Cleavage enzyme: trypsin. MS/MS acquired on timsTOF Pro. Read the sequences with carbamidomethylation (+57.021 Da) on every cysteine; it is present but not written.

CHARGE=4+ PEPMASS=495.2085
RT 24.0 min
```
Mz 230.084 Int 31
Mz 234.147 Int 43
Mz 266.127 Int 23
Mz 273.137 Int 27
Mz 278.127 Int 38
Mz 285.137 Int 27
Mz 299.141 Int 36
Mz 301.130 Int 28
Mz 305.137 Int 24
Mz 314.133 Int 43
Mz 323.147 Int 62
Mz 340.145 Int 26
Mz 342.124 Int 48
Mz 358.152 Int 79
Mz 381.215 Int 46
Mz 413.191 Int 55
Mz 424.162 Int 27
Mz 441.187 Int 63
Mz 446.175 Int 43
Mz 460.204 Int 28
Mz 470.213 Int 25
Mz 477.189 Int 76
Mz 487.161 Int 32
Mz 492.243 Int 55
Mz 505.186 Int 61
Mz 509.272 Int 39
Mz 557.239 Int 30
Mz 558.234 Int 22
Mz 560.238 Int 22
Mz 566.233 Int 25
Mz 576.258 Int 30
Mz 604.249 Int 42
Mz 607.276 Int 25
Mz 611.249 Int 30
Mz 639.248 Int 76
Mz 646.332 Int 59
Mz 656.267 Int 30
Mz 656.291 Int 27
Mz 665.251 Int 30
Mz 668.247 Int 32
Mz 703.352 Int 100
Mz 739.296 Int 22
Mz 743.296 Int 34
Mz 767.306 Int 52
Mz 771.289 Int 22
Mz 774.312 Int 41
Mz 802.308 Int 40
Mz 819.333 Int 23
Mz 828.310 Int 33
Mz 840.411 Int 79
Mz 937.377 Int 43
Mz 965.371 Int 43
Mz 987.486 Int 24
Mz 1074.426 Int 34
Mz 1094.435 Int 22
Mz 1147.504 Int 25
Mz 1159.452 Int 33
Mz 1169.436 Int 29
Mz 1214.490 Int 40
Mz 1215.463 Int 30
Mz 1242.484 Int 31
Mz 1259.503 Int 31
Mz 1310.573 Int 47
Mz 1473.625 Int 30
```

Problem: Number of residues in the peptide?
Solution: Its length is 15 residues.

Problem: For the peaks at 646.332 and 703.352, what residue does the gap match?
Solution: Gap: 57.020 | Match: glycine (G) | Residue mass: 57.021

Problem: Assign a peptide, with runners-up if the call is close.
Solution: YM(ox)GHYYCFHGHQFSK - 0.98

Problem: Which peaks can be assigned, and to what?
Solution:
234.147	y2 +SK
381.215	y3 +F
509.272	y4 +Q
646.332	y5 +H
703.352	y6 +G
840.411	y7 +H
987.486	y8 +F
1147.504	y9 +C
1310.573	y10 +Y
1473.625	y11 +Y
505.186	b4
668.247	b5 +Y
611.249	b14^3
492.243	y4-NH3
441.187	b4-CH4SO
604.249	b5-CH4SO
487.161	b7-H2O^2
477.189	a4
323.147	int GHQ
342.124	int M(ox)GH
358.152	int GHY
413.191	int HQF
460.204	int HGHQ
470.213	int GHQF